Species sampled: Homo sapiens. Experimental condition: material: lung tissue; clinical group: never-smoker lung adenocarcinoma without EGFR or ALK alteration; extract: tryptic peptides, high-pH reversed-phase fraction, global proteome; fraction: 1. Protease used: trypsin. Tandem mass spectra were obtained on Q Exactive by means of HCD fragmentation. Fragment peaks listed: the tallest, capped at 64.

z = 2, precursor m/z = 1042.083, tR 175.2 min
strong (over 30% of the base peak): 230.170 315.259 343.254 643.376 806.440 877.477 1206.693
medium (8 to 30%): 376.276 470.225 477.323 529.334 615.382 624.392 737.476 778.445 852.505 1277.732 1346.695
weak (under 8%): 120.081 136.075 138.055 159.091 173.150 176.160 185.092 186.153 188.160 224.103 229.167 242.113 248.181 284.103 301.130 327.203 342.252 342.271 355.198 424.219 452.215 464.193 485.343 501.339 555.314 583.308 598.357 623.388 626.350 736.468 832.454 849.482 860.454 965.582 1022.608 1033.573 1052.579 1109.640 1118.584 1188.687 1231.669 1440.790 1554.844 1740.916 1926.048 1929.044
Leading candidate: (+229.16)-IWNYAPSGIDIFTK(+229.16) (confidence 0.99)
Modified residues: a TMT 6/10/11-plex tag on the N-terminus and a TMT 6/10/11-plex tag on K14 | Formula: C94[13C]8H153N19[15N]2O25 | Share of listed intensity explained: 90% | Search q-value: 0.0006 | Observed mass: 2082.151 Da | Specificity: one end was not made by the enzyme | Order taken from the database: none
Labelled peaks:
376.276: y1
477.323: y2
624.392: y3
737.476: y4
852.505: y5
965.582: y6
1022.608: y7
1109.640: y8
1206.693: y9
1277.732: y10
1440.790: y11
1554.844: y12
1740.916: y13
343.254: b1
529.334: b2
643.376: b3
806.440: b4
877.477: b5
1118.584: b8
1231.669: b9
1346.695: b10
1188.687: y9-H2O
626.350: b3-NH3
860.454: b5-NH3
315.259: a1
501.339: a2
615.382: a3
778.445: a4
849.482: a5
1033.573: p-NH3++
185.092: internal-PS
224.103: internal-PSG-H2O
242.113: internal-PSG
301.130: internal-WN
355.198: internal-PSGI
464.193: internal-WNY
470.225: internal-PSGID
583.308: internal-PSGIDI
120.081: immonium F
136.075: immonium Y
159.091: immonium W
230.170: cleaved tag